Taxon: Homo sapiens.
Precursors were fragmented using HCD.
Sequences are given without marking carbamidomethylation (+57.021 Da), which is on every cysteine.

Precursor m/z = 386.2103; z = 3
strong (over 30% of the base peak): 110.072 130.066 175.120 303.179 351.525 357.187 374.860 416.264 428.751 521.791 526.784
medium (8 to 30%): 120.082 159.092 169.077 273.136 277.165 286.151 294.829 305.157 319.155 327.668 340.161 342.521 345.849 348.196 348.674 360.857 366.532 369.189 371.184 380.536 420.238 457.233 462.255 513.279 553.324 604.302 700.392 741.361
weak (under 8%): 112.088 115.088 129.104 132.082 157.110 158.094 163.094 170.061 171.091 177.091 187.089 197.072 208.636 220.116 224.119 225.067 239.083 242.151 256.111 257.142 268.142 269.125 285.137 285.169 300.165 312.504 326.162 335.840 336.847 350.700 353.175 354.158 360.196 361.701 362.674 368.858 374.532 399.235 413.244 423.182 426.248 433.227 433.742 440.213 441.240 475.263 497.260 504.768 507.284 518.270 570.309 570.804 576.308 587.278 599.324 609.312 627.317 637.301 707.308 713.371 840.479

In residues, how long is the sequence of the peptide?
It has 8 residues.

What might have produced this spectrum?
NWRFHIQR
Confidence in the match: 99%
Could also be: none

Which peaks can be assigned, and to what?
- 175.12: y1
- 303.18: y2
- 416.26: y3
- 208.64: y3²⁺
- 553.32: y4
- 277.17: y4²⁺
- 700.39: y5
- 350.70: y5²⁺
- 428.75: y6²⁺
- 521.79: y7²⁺
- 348.20: y7³⁺
- 457.23: b3
- 604.30: b4
- 741.36: b5
- 371.18: b5²⁺
- 157.11: y1-H2O
- 158.09: y1-NH3
- 285.17: y2-H2O
- 286.15: y2-NH3
- 399.24: y3-NH3
- 420.24: y6-NH3²⁺
- 513.28: y7-NH3²⁺
- 220.12: b3-H2O²⁺
- 587.28: b4-NH3
- 362.67: b5-NH3²⁺
- 273.14: a2
- 576.31: a4
- 713.37: a5
- 380.54: precursor-NH3³⁺
- 242.15: internal-IQ
- 257.14: internal-FH-CO
- 285.14: internal-FH
- 441.24: internal-RFH
- 627.32: internal-WRFH
- 110.07: imm. H
- 112.09: imm. R-NH3
- 120.08: imm. F
- 159.09: imm. W